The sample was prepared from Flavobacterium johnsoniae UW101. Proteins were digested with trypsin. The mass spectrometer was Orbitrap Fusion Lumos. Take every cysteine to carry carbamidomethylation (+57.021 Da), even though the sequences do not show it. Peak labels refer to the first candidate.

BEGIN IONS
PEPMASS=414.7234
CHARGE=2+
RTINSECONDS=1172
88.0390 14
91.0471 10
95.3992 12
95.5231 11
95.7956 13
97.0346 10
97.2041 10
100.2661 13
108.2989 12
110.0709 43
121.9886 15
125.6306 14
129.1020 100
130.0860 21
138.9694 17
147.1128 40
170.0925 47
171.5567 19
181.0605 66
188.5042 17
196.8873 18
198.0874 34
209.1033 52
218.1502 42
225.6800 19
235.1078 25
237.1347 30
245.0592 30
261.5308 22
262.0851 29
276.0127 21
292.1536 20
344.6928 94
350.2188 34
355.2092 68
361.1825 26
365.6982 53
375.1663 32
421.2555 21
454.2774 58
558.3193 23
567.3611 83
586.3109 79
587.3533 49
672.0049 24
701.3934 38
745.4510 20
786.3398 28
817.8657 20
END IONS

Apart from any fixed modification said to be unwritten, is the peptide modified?
The answer is yes: oxidation on M2.

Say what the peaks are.
Imm-H 110.0709, y1-H2O 129.1020, y1-NH3 130.0860, y1 147.1128, b2-CH4SO 198.0874, y2 218.1502, b2-NH3 245.0592, b2 262.0851, int. LVH 350.2188, y3 355.2092, b3 375.1663, int. LVHA 421.2555, y4 454.2774, y5 567.3611

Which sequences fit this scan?
NM(+15.99)LVHAK
Confidence: confident

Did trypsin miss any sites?
None present.